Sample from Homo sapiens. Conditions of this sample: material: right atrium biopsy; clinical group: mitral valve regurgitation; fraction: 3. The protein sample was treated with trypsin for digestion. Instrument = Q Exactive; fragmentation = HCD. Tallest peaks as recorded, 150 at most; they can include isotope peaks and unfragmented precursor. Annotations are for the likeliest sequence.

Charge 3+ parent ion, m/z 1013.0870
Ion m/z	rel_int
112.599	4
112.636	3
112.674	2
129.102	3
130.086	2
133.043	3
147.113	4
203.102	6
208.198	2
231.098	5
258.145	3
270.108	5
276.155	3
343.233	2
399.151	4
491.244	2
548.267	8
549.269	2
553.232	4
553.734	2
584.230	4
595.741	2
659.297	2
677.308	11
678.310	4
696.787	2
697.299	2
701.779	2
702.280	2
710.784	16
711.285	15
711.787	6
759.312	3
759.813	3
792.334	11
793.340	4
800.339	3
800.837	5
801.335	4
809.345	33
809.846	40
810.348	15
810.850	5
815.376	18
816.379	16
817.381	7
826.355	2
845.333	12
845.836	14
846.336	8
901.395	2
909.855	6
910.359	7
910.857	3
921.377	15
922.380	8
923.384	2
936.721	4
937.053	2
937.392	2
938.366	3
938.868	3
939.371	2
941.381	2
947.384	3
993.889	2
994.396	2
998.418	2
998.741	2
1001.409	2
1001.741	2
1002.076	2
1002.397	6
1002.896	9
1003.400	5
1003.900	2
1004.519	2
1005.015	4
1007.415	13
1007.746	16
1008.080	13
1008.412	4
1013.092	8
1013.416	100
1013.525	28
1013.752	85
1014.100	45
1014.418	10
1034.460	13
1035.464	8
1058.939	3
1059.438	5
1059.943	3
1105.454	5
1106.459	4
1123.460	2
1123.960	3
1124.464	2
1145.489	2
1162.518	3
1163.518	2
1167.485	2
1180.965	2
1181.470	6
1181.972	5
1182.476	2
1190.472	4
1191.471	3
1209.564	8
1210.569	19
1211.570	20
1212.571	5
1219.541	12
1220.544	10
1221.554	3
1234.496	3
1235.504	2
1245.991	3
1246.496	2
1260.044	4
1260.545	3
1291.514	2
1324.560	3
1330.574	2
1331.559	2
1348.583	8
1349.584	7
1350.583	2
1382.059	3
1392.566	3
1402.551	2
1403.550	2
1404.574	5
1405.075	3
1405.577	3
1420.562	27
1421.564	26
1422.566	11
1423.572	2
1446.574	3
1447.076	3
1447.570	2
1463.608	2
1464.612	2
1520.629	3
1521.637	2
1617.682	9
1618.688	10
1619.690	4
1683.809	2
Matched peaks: y1+ +K at 147.113; y2+ +E at 276.155; y4+ +SQ at 491.244; y5+ +G at 548.267; y6+ +E at 677.308; y7+ +D at 792.334; y8+ +E at 921.377; y9+ +L at 1034.460; y10+ +Q at 1162.518; y11+ +G at 1219.541; y12+ +E at 1348.583; y13+ +D at 1463.608; y14+ +G at 1520.629; y15+ +P at 1617.682; y15++ at 809.345; b2+ +TE at 231.098; b9+ at 1105.454; b9++ at 553.232; b10+ +E at 1234.496; b11+ +G at 1291.514; b12+ +E at 1420.562; b12++ at 710.784; b13++ +P at 759.312; b15++ +GD at 845.333; b16++ +E at 909.855; b17++ +G at 938.366; b18++ +Q at 1002.397; b19++ +L at 1058.939; b20++ +E at 1123.460; b21++ +D at 1180.965; y1-H2O+ at 129.102; y1-NH3+ at 130.086; y2-H2O+ at 258.145; y6-H2O+ at 659.297; y10-NH3+ at 1145.489; y12-H2O+ at 1330.574; y12-NH3+ at 1331.559; y13-NH3+ at 1446.574; y15-H2O++ at 800.339; y15-NH3++ at 800.837; b12-H2O+ at 1402.551; b12-H2O++ at 701.779; b18-NH3++ at 993.889; a2+ at 203.102; a12+ at 1392.566; p-NH3+++ at 1007.415; internal-PGD at 270.108; internal-EPGD at 399.151; internal-PGDEGQ at 584.230; imm. C(cam) at 133.043; y5+ 13C at 549.269; b9++ 13C at 553.734; y6+ 13C at 678.310; b12-H2O++ 13C at 702.280; b12++ 13C at 711.285; b12++ 13C2 at 711.787; b13++ 13C at 759.813; y7+ 13C at 793.340; y15-NH3++ 13C at 801.335; y15++ 13C at 809.846; y15++ 13C2 at 810.348; y15++ 13C3 at 810.850; b15++ 13C at 845.836; b15++ 13C2 at 846.336; b16++ 13C at 910.359; b16++ 13C2 at 910.857; y8+ 13C at 922.380; y8+ 13C2 at 923.384; b17++ 13C at 938.868; b17++ 13C2 at 939.371; b18-NH3++ 13C at 994.396; b18++ 13C at 1002.896; b18++ 13C2 at 1003.400; b18++ 13C3 at 1003.900; p-NH3+++ 13C at 1007.746; p-NH3+++ 13C2 at 1008.080; p-NH3+++ 13C3 at 1008.412; y9+ 13C at 1035.464; b19++ 13C at 1059.438; b19++ 13C2 at 1059.943; b9+ 13C at 1106.459; b20++ 13C at 1123.960; b20++ 13C2 at 1124.464; y10+ 13C at 1163.518; y11+ 13C at 1220.544; y11+ 13C2 at 1221.554; b10+ 13C at 1235.504; y12+ 13C at 1349.584; y12+ 13C2 at 1350.583; b12-H2O+ 13C at 1403.550; b12+ 13C at 1421.564; b12+ 13C2 at 1422.566; b12+ 13C3 at 1423.572; y13-NH3+ 13C at 1447.570; y13+ 13C at 1464.612; y14+ 13C at 1521.637; y15+ 13C at 1618.688; y15+ 13C2 at 1619.690
Peptide matches: {"TEC(+57.02)EGKREDEGEPGDEGQLEDEGSQEK": 0.99}
Modifications: carbamidomethylation on C3
Formula: C118H185N35O57S
Explained intensity: 56%
Backbone bonds with an ion: 18 of 26
Protein match: Transcription elongation factor A protein-like 3 (TCEAL3, Q969E4)
Protein's organism: Homo sapiens
Neutral mass: 3036.239 Da
Residues the ladder does not order: T1-E2, C3-D9, S24-Q25